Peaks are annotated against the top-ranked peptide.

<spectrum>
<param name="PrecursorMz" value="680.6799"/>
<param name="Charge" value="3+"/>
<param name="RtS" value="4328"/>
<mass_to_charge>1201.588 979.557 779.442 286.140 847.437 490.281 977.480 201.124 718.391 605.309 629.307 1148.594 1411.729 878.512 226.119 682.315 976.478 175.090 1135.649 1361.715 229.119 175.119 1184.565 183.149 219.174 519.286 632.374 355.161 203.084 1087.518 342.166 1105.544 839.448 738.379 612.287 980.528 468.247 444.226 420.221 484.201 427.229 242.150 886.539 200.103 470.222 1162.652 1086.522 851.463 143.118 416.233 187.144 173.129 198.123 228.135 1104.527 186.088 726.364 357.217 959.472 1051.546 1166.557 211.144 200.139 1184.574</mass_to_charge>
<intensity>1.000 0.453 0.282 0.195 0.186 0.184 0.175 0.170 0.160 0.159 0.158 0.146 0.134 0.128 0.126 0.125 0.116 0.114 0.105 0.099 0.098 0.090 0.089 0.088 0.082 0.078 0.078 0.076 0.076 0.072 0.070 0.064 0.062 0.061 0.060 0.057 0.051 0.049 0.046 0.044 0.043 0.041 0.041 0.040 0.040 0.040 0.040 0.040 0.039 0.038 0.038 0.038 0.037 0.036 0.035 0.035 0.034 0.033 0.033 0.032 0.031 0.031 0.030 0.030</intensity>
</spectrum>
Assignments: 175.119 = y(1)+ +R | 490.281 = y(4)+ +AMI | 605.309 = y(5)+ +D | 718.391 = y(6)+ +L | 847.437 = y(7)+ +E | 976.478 = y(8)+ +E | 1104.527 = y(9)+ +Q | 1201.588 = y(10)+ +P | 1411.729 = y(12)+ +PL | 203.084 = b(2)+ +AM | 444.226 = b(5)+ +AGL | 629.307 = b(7)+ +GQ | 726.364 = b(8)+ +P | 839.448 = b(9)+ +L | 1086.522 = y(9)-H2O+ | 1087.518 = y(9)-NH3+ | 1184.565 = y(10)-NH3+ | 612.287 = b(7)-NH3+ | 175.090 = a(2)+ | 416.233 = a(5)+ | 183.149 = internal PL-CO | 186.088 = internal GQ | 198.123 = internal QP-CO | 201.124 = internal LD-CO | 211.144 = internal PL | 226.119 = internal QP | 228.135 = internal GLG | 229.119 = internal LD | 242.150 = internal AGL | 355.161 = internal PQE | 468.247 = internal LPQE | 484.201 = internal PQEE
Proposed peptide: AMAGLGQPLPQEELDAMIR 99%
Molecular formula: C87H146N24O28S2 | Share of listed intensity explained: 57% | Bonds covered: 12 of 18 | Organism: Homo sapiens | Order not shown by the fragments: A1-M2, A3-L5, G6-Q7, A16-I18

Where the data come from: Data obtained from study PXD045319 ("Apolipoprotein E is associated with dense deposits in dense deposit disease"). This sample is of Homo sapiens origin. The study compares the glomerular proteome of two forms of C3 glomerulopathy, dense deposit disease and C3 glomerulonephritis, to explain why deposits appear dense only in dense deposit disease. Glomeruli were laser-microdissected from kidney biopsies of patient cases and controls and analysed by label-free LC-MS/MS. Sample details: material: laser-microdissected glomeruli (FFPE kidney biopsy); clinical group: dense deposit disease. Protease used: trypsin.